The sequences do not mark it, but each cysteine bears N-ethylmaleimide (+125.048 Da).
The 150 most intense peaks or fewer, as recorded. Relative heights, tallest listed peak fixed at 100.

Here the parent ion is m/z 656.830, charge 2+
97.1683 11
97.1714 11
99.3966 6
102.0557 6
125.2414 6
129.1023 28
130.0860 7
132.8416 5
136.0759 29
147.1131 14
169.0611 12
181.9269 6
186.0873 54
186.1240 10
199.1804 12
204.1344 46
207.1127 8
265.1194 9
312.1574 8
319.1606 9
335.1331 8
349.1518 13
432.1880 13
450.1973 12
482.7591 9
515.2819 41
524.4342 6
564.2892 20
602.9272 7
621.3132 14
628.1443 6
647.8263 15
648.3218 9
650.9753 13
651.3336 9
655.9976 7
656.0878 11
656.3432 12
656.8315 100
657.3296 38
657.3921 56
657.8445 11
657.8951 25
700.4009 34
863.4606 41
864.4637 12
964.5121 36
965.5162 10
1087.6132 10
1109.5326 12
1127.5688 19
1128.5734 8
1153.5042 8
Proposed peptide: ANYTYGKPVN(deam)GK 99%
Chemical formula: C59H89N15O19
Explained intensity: 72%
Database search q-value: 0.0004
Explained peaks: [(147.11, "y1 +K"), (204.13, "y2 +G"), (319.16, "y3 +N(deam)"), (515.28, "y5 +PV"), (700.40, "y7 +GK"), (863.46, "y8 +Y"), (964.51, "y9 +T"), (482.76, "y9^2+"), (1127.57, "y10 +Y"), (564.29, "y10^2+"), (621.31, "y11^2+ +N"), (186.09, "b2 +AN"), (349.15, "b3 +Y"), (450.20, "b4 +T"), (1109.53, "b10"), (129.10, "y1-H2O"), (130.09, "y1-NH3"), (186.12, "y2-H2O"), (169.06, "b2-NH3"), (432.19, "b4-H2O"), (647.83, "precursor-H2O^2+"), (656.83, "precursor^2+"), (265.12, "internal YT"), (312.16, "internal PVN(deam)"), (136.08, "Y immonium"), (648.32, "precursor-H2O^2+ isotope"), (657.33, "precursor^2+ isotope"), (864.46, "y8 isotope"), (965.52, "y9 isotope"), (1128.57, "y10 isotope")]

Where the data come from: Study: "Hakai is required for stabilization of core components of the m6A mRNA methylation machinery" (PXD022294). The origin of the sample is Drosophila melanogaster. Recorded for this sample: strain: S2R+; material: cells; genotype: control knockdown (lacZ dsRNA). Digest: trypsin. Which instrument and fragmentation? Q Exactive Plus and HCD.